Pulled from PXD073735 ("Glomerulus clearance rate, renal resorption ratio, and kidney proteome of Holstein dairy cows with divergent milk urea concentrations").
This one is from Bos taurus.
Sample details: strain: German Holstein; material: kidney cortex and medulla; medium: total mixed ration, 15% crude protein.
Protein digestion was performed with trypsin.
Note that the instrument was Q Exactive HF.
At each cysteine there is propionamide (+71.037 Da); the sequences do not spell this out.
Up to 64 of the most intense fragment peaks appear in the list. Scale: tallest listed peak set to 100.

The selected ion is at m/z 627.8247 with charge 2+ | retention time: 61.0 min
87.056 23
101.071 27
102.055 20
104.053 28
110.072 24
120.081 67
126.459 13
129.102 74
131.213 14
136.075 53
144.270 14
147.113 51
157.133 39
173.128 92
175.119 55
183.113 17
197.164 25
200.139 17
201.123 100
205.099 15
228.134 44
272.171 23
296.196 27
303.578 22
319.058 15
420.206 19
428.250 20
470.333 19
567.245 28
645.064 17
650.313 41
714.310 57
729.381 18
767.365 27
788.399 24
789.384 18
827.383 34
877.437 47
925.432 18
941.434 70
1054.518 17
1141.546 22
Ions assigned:
201.12	b2
173.13	a2
129.10	y1-H2O
941.43	y8
120.08	imm(F)
714.31	y6
147.11	y1
877.44	y8-CH4SO
228.13	IN internal
650.31	y6-CH4SO
827.38	y7
567.25	y5
104.05	imm(M)
296.20	b3-H2O
87.06	imm(N)
1141.55	y10
102.06	imm(E)
428.25	b4
420.21	y4
1054.52	y9
183.11	b2-H2O
200.14	IN-CO internal
Proposed peptide: LSINLFM[Oxidation]GSEK 0.99
Elemental formula: C55H91N13O18S
Error: +1.8 ppm
Bonds covered: 8 of 10
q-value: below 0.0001
Protein: VPS35 endosomal protein-sorting factor-like (VPS35L, A0ABI0NJF3)
Precursor neutral mass: 1253.635 Da